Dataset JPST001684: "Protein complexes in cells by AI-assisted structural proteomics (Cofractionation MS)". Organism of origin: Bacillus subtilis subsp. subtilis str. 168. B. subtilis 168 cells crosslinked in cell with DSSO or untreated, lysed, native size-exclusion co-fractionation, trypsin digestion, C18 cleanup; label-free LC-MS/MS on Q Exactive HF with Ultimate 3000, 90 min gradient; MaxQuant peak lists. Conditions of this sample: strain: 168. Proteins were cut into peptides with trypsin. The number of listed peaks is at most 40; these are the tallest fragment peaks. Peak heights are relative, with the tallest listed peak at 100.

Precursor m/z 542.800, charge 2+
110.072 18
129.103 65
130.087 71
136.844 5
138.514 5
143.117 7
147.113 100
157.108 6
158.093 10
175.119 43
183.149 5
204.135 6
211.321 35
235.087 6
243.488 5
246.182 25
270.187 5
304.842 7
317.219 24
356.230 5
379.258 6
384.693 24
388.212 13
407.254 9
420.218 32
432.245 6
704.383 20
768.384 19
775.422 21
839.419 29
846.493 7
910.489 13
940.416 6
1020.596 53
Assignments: 147.113 = y1, 246.182 = y2, 317.219 = y3, 432.245 = y4, 407.254 = b3, 768.384 = b6, 384.693 = b6^2+, 839.419 = b7, 420.218 = b7^2+, 129.103 = y1-H2O, 130.087 = y1-NH3, 910.489 = y8-H2O, 704.383 = b6-CH4SO, 775.422 = b7-CH4SO, 379.258 = a3, 110.072 = imm. H
Ranking: {"RIHM(ox)VDAVK": "99%"}
Modified residues: oxidation on M4
Formula: C46H81N15O13S
Calculated monoisotopic mass: 1083.5859 Da
Protein match: Lysine--tRNA ligase (lysS, P37477)